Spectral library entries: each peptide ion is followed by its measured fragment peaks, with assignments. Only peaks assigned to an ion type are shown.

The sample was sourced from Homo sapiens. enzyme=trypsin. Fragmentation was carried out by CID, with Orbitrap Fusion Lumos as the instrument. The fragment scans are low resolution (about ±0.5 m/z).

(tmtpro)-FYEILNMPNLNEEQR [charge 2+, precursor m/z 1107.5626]
1471.53	37 "y12 isotope",
1470.53	48 "y12",
1357.53	27 "y11",
1244.33	52 "y10",
1215.53	46 "b7",
1130.53	32 "y9",
1099.33	42 "precursor-NH3++",
1084.47	35 "b6",
999.27	100 "y8",
970.40	27 "b5",
857.20	43 "b4",
745.20	28 "b3 isotope",
744.20	50 "b3",
675.07	19 "y5",
452.00	17 "b1"
Estimated probability: 0.99

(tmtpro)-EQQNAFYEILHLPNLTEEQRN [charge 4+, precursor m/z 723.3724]
1008.80	72 "y16++",
935.27	100 "y15++",
920.40	59 "b20+++",
895.80	65 "b12++",
839.40	29 "b11++",
776.20	79 "y6",
771.00	29 "b10++",
675.27	87 "y5",
607.20	45 "y10++",
546.20	49 "y4",
451.20	73 "y11+++",
434.13	44 "b1",
417.07	36 "y3"
Estimated probability: 0.99

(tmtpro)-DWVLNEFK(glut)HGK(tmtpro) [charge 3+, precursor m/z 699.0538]
1451.53	20 "b8 isotope",
1450.53	31 "b8",
1208.47	20 "b7",
1061.47	25 "b6",
932.27	15 "b5",
887.53	13 "y4",
838.33	28 "y10++",
823.13	14 "b10++",
818.27	25 "b4",
794.33	41 "b9++",
705.20	21 "b3",
692.87	30 "precursor-H2O+++",
686.93	10 "y8-H2O++",
646.13	16 "y3 isotope",
645.20	90 "y3",
531.13	12 "b6++",
517.73	38 "y5++",
508.20	100 "y2",
452.20	14 "y1 isotope",
451.20	33 "y1",
444.20	16 "y4++",
420.13	22 "b1",
323.13	73 "y3++"
Estimated probability: 0.90